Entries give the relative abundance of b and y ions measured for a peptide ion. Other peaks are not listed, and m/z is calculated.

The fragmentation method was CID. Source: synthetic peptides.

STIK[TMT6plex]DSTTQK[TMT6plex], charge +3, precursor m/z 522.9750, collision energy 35
189.087 [2] b2
252.671 [6] y2++
302.171 [3] b3
303.195 [15] y3++
330.218 [6] b4++
353.718 [12] y4++
376.276 [70] y1
387.732 [12] b5++
397.234 [15] y5++
431.248 [22] b6++
454.748 [15] y6++
481.771 [12] b7++
504.334 [100] y2
532.295 [4] b8++
596.325 [22] b9++
605.382 [56] y3
633.377 [23] y7++
659.429 [9] b4
689.919 [9] y8++
706.430 [39] y4
740.443 [1] y9++
774.456 [12] b5
793.462 [6] y5
861.488 [14] b6
908.489 [4] y6
962.536 [9] b7

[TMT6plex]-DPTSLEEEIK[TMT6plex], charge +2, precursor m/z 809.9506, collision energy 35
345.197 [62] b1
376.276 [24] y1
442.250 [2] b2
489.360 [28] y2
543.298 [4] b3
618.402 [20] y3
630.330 [7] b4
637.856 [6] y9++
743.414 [11] b5
747.445 [27] y4
872.456 [22] b6
876.488 [19] y5
989.572 [10] y6
1001.499 [15] b7
1076.604 [8] y7
1130.542 [29] b8
1177.651 [3] y8
1243.625 [19] b9
1274.704 [100] y9

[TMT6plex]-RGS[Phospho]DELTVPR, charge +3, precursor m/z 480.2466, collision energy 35
175.119 [4] y1
193.639 [2] b1++
222.150 [3] b2++
272.172 [14] y2
305.649 [10] b3++
363.163 [65] b4++
371.240 [10] y3
386.271 [1] b1
415.224 [2] y7++
427.684 [100] b5++
443.293 [4] b2
472.288 [44] y4
484.226 [2] b6++
498.724 [1] y8++
527.234 [7] y9++
534.750 [7] b7++
584.284 [8] b8++
585.372 [44] y5
610.291 [2] b3
632.810 [2] b9++
714.414 [40] y6
725.318 [1] b4
829.441 [9] y7

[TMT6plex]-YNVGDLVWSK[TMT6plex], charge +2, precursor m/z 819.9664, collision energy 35
376.276 [13] y1
393.234 [13] b1
463.308 [27] y2
507.276 [28] b2
606.345 [18] b3
649.387 [53] y3
663.366 [8] b4
748.456 [20] y4
778.393 [100] b5
861.540 [74] y5
891.477 [29] b6
976.567 [8] y6
990.546 [41] b7
1033.588 [38] y7
1132.656 [12] y8
1176.625 [10] b8
1246.699 [18] y9
1263.657 [5] b9

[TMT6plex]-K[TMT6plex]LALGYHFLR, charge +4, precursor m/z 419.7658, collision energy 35
175.119 [6] y1
286.669 [25] y4++
288.203 [13] y2
294.218 [2] b1++
350.760 [3] b2++
363.878 [2] y9+++
368.200 [3] y5++
386.278 [15] b3++
396.711 [2] y6++
414.597 [1] b7+++
435.271 [50] y3
442.820 [7] b4++
453.253 [1] y7++
463.620 [4] b8+++
471.331 [48] b5++
501.315 [2] b9+++
552.863 [100] b6++
572.330 [13] y4
621.392 [5] b7++
792.415 [2] y6
941.655 [1] b5

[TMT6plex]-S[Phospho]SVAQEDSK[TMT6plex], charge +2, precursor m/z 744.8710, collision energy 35
354.192 [1] y4++
376.276 [21] y1
397.169 [16] b1
418.222 [2] y5++
453.740 [2] y6++
463.308 [100] y2
484.201 [6] b2
503.274 [5] y7++
546.790 [2] y8++
578.335 [21] y3
583.269 [19] b3
654.306 [19] b4
707.377 [22] y4
782.365 [10] b5
835.436 [14] y5
906.473 [31] y6
911.407 [12] b6
1005.541 [10] y7
1026.434 [55] b7
1092.573 [24] y8
1113.466 [4] b8